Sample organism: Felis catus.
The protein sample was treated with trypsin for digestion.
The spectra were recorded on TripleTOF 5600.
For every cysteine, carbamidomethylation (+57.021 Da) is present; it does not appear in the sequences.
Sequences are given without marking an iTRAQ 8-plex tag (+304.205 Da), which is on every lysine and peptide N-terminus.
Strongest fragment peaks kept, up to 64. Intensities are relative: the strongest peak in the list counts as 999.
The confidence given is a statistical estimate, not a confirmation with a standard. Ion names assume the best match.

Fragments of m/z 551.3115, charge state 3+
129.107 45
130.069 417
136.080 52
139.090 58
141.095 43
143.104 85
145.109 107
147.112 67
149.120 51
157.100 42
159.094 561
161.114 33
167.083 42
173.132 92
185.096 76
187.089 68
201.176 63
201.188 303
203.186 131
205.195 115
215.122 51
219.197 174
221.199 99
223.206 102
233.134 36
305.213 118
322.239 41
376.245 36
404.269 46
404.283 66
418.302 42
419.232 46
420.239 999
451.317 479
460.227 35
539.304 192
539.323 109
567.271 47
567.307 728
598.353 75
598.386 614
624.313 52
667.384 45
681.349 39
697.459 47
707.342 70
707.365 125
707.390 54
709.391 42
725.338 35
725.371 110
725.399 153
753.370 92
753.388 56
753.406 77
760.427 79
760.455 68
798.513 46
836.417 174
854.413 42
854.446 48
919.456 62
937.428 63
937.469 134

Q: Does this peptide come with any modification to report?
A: No reportable modification.

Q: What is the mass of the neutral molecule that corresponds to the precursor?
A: 1650.913 Da = 3 × (m/z − 1.00728).

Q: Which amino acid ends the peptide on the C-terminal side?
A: Lysine, K.

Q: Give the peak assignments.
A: 451.317: y_1 | 598.386: y_2 | 697.459: y_3 | 798.513: y_4 | 420.239: b_1 | 567.307: b_2 | 753.388: b_3 | 836.417: b_4-H2O | 937.469: b_5-H2O | 725.399: a_3 | 159.094: imm(W) | 305.213: tag ion

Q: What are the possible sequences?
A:
1. DFWTTVFK (high)

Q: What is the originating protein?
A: Trafficking protein particle complex subunit 6B (TRAPPC6B, A0ABI7X8H7), residues 90 to 97.

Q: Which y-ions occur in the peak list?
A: y1, y2, y3 and y4.